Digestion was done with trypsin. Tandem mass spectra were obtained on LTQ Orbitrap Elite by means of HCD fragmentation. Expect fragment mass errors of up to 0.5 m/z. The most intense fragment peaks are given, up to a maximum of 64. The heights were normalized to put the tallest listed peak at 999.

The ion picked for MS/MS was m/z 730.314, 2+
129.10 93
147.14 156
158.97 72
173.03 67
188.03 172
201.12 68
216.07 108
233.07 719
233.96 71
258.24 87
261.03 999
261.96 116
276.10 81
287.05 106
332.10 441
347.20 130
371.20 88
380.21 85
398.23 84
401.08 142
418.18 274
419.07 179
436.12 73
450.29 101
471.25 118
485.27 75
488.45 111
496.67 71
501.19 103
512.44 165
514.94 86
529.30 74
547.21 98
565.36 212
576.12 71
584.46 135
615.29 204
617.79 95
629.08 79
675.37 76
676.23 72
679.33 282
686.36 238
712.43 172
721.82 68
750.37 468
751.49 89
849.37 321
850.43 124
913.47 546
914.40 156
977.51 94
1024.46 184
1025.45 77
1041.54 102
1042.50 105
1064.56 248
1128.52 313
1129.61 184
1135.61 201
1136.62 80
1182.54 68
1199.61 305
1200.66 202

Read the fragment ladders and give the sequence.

Given a precursor m/z of 730.314 and a charge of 2+, the neutral mass equals 1458.613 Da.

In the y series, reading runs from the C-terminus and begins at water plus a proton (19.018):
y1 147.14: +128.12 = K/Q
y2 276.10: +128.96 = E
y3 347.20: +71.10 = A
y4 418.18: +70.98 = A
y5 565.36: +147.18 = tentatively F, or M(+15.99)
y6 679.33: +113.97 = N
y7 750.37: +71.04 = A
y8 913.47: +163.10 = Y
y9 1041.54: +128.07 = K/Q
y10 1128.52: +86.98 = S
y11 1199.61: +71.09 = A
Beyond the last y ion, up to the whole peptide (MH+): 260.01 = perhaps E + M, or F + L/I, or L/I + M(+15.99), or P + Y (order unknown)

Reading the b ions from the N-terminus, with a proton (1.007) as the start:
b2 261.03: +260.02 = perhaps E + M, or F + L/I, or L/I + M(+15.99), or P + Y (order unknown)
b3 332.10: +71.07 = A
b5 547.21: +215.11 = perhaps K/Q + S, or N + T (order unknown)
b ion 1042.50: +495.29 = residues not identified by this step

So far the sequence reads (260.02 Da)AS(K/Q)YAN(147.18 Da)AAE(K/Q), with masses in place of the unread parts.

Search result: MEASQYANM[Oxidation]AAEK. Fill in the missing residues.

Gap 260.02 -> ME (260.083)
Gap 147.18 -> M[Oxidation] (147.035)
Peptide mass: 1458.612 Da (calculated).

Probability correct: 99%
Fragment matches:
| m/z | ion |
|---|---|
| 129.10 | y1-H2O |
| 147.14 | y1 |
| 233.07 | a2 |
| 258.24 | y2-H2O |
| 261.03 | b2 |
| 276.10 | y2 |
| 332.10 | b3 |
| 347.20 | y3 |
| 401.08 | b4-H2O |
| 418.18 | y4 |
| 512.44 | y9-H2O²⁺ |
| 529.30 | b5-H2O |
| 547.21 | b5 |
| 565.36 | y5 |
| 679.33 | y6 |
| 750.37 | y7 |
| 751.49 | y7 13C |
| 913.47 | y8 |
| 914.40 | y8 13C |
| 1024.46 | y9-NH3 or b9-H2O |
| 1041.54 | y9 |
| 1042.50 | b9 |
| 1128.52 | y10 |
| 1129.61 | y10 13C |
| 1182.54 | y11-NH3 |
| 1199.61 | y11 |
| 1200.66 | y11 13C |